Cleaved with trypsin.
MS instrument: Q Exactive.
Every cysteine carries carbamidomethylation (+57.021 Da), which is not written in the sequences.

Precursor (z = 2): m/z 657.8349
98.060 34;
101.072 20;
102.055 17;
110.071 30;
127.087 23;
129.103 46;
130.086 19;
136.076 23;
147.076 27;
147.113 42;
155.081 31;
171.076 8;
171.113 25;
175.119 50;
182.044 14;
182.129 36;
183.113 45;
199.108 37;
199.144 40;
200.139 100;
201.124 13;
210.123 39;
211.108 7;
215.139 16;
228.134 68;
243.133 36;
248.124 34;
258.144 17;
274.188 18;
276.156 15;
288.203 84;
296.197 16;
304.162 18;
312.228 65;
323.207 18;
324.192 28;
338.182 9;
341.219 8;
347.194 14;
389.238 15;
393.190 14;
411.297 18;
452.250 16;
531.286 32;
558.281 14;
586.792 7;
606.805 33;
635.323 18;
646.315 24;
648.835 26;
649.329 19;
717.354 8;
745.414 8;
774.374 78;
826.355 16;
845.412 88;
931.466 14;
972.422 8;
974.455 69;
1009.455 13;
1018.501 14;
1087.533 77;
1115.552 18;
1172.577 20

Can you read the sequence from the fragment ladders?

Precursor m/z 657.8349, charge 2+, neutral mass 1313.655 Da.

With water plus a proton (19.018) as the starting point, the y ladder from the C-terminus reads:
y1 175.119: +156.101 = R
y2 288.203: +113.084 = L/I
y4 531.286: +243.083 = tentatively D + Q, or E + N, or G + W, order unknown
y5 646.315: +115.029 = D
y6 717.354: +71.039 = A
y7 774.374: +57.020 = G
y8 845.412: +71.038 = A
y9 974.455: +129.043 = E
y10 1087.533: +113.078 = L/I
Subtracting the last y ion from MH+: 227.13 = tentatively A + R, or L/I + N, or Q + V, order unknown

b series, N-terminal residue first, counted from a proton (1.007):
b2 228.134: +227.127 = tentatively A + R, or L/I + N, or Q + V, order unknown
b3 341.219: +113.085 = L/I

What the steps support is {227.127}LEAGAD{243.083}LR; they leave the rest open. Leu and Ile weigh the same, so both are written L.

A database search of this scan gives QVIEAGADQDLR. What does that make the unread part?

QV accounts for the 227.127 gap (calc. 227.127).
QD accounts for the 243.083 gap (calc. 243.086).
Its calculated mass is 1313.658 Da, and the precursor gives 1313.655.

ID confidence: confident, 99%
Labelled peaks: {"200.139": "a2", "845.412": "y8", "288.203": "y2", "774.374": "y7", "1087.533": "y10", "974.455": "y9", "228.134": "b2", "175.119": "y1", "210.123": "b2-H2O", "243.133": "internal IE", "531.286": "y4", "324.192": "b3-NH3", "648.835": "parent-H2O++", "646.315": "y5", "101.072": "a1", "649.329": "parent-NH3++", "323.207": "b3-H2O", "102.055": "immonium E", "452.250": "b4-H2O", "215.139": "internal IE-CO", "1009.455": "b10-H2O", "341.219": "b3", "717.354": "y6", "211.108": "b2-NH3"}